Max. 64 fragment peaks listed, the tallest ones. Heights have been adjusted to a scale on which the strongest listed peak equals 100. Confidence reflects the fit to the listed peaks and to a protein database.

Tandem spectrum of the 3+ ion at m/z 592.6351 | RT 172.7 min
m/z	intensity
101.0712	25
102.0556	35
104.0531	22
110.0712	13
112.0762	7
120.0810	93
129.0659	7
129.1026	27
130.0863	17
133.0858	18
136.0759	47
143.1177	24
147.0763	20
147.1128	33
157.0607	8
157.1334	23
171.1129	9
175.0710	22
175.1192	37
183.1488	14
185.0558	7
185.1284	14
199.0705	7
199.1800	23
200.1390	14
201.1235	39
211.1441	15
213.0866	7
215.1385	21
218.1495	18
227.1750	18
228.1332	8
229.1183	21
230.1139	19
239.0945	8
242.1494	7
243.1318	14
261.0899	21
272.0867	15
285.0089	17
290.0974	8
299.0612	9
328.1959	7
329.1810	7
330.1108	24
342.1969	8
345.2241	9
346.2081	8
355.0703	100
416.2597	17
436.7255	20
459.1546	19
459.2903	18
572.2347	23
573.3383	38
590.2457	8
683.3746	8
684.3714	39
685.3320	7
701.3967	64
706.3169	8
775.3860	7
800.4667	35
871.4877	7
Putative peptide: ESMELLDSAVQNLQAK (99%)
Molecular formula: C74H126N20O28S
Monoisotopic mass: 1774.8771 Da
Matched intensity: 41%
Bonds covered: 9 of 15
Precursor neutral mass: 1774.883 Da
Peak identities: immonium Q 101.07; a1+ 102.06; immonium M 104.05; y1-H2O+ 129.10; y1-NH3+ 130.09; y1+ 147.11; b2-H2O+ 199.07; y2-H2O+ 200.14; y2-NH3+ 201.12; y2+ 218.15; y3-H2O+ 328.20; y3-NH3+ 329.18; b3-H2O+ 330.11; y3+ 346.21; b4-H2O+ 459.15; y4+ 459.29; b5-H2O+ 572.23; y5+ 573.34; b5+ 590.25; y6-NH3+ 684.37; b6-H2O+ 685.33; y6+ 701.40; y7+ 800.47; y8+ 871.49

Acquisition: Sample from Homo sapiens. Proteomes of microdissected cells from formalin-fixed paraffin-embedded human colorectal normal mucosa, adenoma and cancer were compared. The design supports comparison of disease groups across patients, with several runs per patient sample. Experimental condition: material: colorectal tissue, microdissected cells (FFPE); clinical group: cancer. The protease used was trypsin. Precursor fragmentation: HCD.